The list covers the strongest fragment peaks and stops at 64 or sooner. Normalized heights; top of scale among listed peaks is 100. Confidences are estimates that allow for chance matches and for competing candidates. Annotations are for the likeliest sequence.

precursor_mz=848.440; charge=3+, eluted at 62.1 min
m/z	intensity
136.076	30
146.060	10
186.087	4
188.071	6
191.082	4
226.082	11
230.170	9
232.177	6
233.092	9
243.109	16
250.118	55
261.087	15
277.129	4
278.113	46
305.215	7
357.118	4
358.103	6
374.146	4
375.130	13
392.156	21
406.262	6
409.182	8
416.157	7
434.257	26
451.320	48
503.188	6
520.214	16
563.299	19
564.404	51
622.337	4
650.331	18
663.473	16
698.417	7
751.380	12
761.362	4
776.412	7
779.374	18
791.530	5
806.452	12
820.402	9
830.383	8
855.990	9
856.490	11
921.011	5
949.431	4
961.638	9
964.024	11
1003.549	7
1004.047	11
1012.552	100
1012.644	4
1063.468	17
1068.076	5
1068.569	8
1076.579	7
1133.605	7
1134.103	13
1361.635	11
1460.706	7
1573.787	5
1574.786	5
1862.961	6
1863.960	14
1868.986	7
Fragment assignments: 1012.552 [y15^2]; 250.118 [a2]; 564.404 [y2]; 451.320 [y1]; 278.113 [b2]; 136.076 [immonium Y]; 392.156 [b3]; 520.214 [b4]; 243.109 [internal NQ]; 663.473 [y3]; 261.087 [b2-NH3]; 375.130 [b3-NH3]; 1134.103 [y17^2 M+1]; 806.452 [y11^2]; 964.024 [y14^2]; 856.490 [y12^2 M+1]; 1004.047 [y15-NH3^2]; 961.638 [y6]; 855.990 [y12^2]; 1068.569 [y16-NH3^2 M+1]; 305.215 [intact tag]; 1076.579 [y16^2]; 1133.605 [y17^2]; 1003.549 [y15-H2O^2]; 698.417 [y9^2]; 503.188 [b4-NH3]; 1068.076 [y16-NH3^2]; 791.530 [y4]; 186.087 [internal GQ]; 374.146 [b3-H2O]
Candidate sequences:
* NYNQPSEVTDRYDLGQVIK[TMTpro] (0.99)
Modified residues: a TMTpro tag on K19; Elemental formula: C105[13C]7H176N28[15N]2O37; Monoisotopic mass: 2542.2988 Da; Explained intensity: 66%; Bond coverage: 12 of 18; Organism: Mus musculus; Measured neutral mass: 2542.298 Da; Order not fixed by the main ion series: N1-Y2, S6-E7, T9-D10, R11-D13, L14-G15

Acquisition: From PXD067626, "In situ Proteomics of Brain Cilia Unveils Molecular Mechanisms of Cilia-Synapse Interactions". The sample derives from Mus musculus. Conditions of this sample: extract: streptavidin-enriched biotinylated proteins; fraction: fraction 3. Proteolysis: trypsin. Acquired with HCD fragmentation.